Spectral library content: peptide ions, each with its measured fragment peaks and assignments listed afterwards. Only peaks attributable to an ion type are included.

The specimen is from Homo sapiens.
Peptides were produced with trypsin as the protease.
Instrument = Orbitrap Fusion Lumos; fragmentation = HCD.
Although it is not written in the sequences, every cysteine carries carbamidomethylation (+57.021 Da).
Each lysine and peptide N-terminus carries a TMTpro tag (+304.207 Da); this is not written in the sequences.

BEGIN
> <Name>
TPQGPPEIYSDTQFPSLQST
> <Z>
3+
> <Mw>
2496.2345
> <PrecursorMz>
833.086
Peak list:
[120.066, 7] y1
[120.081, 6] imm(F)
[136.076, 12] imm(Y)
[157.097, 5] int PS-CO
[167.081, 8] int PS-H2O
[185.092, 9] int PS
[189.087, 12] y2-H2O
[195.113, 4] int PP
[207.097, 10] y2
[216.098, 5] int QS
[227.102, 9] int PE
[230.113, 7] int TQ
[242.150, 8] int LQ
[280.166, 13] int PSL-H2O
[298.176, 9] int PSL
[304.114, 4] int SDT
[317.146, 15] y3-H2O
[324.155, 25] int PPE
[329.182, 4] int SLQ
[335.156, 8] y3
[340.187, 4] int PEI
[381.177, 17] int GPPE
[406.263, 63] b1
[426.235, 27] int PSLQ
[437.240, 8] int PPEI
[513.267, 6] int PSLQS
[603.380, 8] a3
[606.288, 8] int PQGPPE
[614.315, 5] y6-H2O
[631.374, 57] b3
[632.325, 24] y6
[688.396, 100] b4
[779.394, 9] y7
[785.449, 5] b5
[1011.544, 36] b7
[1124.628, 23] b8
[1287.691, 9] b9
END
Probability correct: 99%

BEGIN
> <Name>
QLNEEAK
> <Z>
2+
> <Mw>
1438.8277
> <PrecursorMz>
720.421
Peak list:
[305.214, 56] tag ion
[405.278, 24] a1
[433.274, 95] b1
[451.320, 100] y1
[522.358, 59] y2
[546.357, 48] b2
[651.401, 33] y3
[660.401, 33] b3
[711.910, 43] parent-NH3++
[761.449, 12] a4
[780.443, 24] y4
[789.445, 32] b4
[894.485, 37] y5
[918.486, 60] b5
[989.524, 43] b6
[1007.568, 59] y6
END
Probability correct: 99%

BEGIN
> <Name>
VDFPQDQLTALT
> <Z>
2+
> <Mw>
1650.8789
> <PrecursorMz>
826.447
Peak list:
[173.092, 2] int TA
[215.139, 5] y2-H2O
[226.118, 10] int PQ
[233.150, 2] y2
[244.093, 7] int QD
[286.176, 5] y3-H2O
[341.146, 19] int PQD
[404.283, 7] b1
[469.204, 14] int PQDQ
[519.310, 23] b2
[638.383, 6] a3
[666.379, 100] b3
[763.431, 3] b4
[863.495, 2] a5
[891.490, 26] b5
[1006.516, 23] b6
[1134.574, 13] b7
[1247.658, 3] b8
END
Probability correct: 99%

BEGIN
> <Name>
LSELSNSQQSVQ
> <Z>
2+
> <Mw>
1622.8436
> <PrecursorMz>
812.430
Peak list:
[147.076, 71] y1
[198.087, 19] int SQ-H2O
[202.082, 11] int SN
[216.098, 23] int SQ
[246.145, 22] y2
[257.125, 7] int QQ
[271.104, 7] int SNS-H2O
[289.114, 7] int SNS
[305.214, 6] tag ion
[315.166, 7] y3-H2O
[326.146, 12] int SQQ-H2O
[344.156, 7] int SQQ
[390.304, 7] a1
[418.299, 29] b1
[443.225, 7] y4-H2O
[505.330, 9] b2
[634.373, 81] b3
[719.462, 7] a4
[747.457, 100] b4
[816.479, 24] b5-H2O
[834.489, 76] b5
[920.537, 10] a6
[930.522, 18] b6-H2O
[948.532, 65] b6
[1007.570, 10] a7
[1017.554, 17] b7-H2O
[1035.564, 53] b7
[1135.627, 11] a8
[1145.610, 19] b8-H2O
[1163.622, 60] b8
[1291.682, 17] b9
[1360.701, 14] b10-H2O
[1378.714, 9] b10
END
Probability correct: 99%